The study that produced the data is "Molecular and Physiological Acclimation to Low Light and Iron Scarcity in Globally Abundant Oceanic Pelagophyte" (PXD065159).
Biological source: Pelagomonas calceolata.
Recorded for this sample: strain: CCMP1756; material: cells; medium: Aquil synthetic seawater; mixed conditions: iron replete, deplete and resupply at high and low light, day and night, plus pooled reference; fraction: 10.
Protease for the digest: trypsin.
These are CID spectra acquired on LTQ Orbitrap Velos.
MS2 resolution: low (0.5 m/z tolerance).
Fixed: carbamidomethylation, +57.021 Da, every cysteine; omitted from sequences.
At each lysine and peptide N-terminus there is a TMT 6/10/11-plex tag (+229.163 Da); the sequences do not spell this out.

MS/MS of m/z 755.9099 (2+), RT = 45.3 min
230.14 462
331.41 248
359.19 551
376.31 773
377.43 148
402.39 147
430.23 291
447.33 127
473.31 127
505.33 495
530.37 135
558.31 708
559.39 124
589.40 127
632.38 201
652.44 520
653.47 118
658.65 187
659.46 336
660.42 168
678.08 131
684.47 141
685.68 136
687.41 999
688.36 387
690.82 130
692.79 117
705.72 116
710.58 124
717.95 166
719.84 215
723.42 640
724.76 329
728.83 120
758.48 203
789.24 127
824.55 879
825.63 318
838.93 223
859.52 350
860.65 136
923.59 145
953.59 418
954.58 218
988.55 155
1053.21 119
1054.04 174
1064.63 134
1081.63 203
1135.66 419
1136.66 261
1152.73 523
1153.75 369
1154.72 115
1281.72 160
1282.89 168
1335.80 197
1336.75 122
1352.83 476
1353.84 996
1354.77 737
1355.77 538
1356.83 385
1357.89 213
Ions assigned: 331.41: a1; 359.19: b1; 376.31: y1; 402.39: a2; 430.23: b2; 505.33: y2; 530.37: a3; 558.31: b3; 559.39: b3 iso1; 652.44: y3; 653.47: y3 iso1; 687.41: b4; 688.36: b4 iso1; 758.48: b5; 824.55: y5; 825.63: y5 iso1; 859.52: b6; 860.65: b6 iso1; 953.59: y6; 954.58: y6 iso1; 988.55: b7-H2O; 1064.63: y7-NH3; 1081.63: y7; 1135.66: b8; 1136.66: b8 iso1; 1152.73: y8; 1153.75: y8 iso1
Top hit: EAQEATFEK
Confidence in the match: 99%
Explained intensity: 52% | Bond coverage: 8 of 8 | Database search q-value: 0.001 | Protein: Uncharacterized protein (PECAL_3P28550, A0A8J2STI9) | Species: Pelagomonas calceolata | Precursor neutral mass: 1509.805 Da | Residues the ladder does not order: none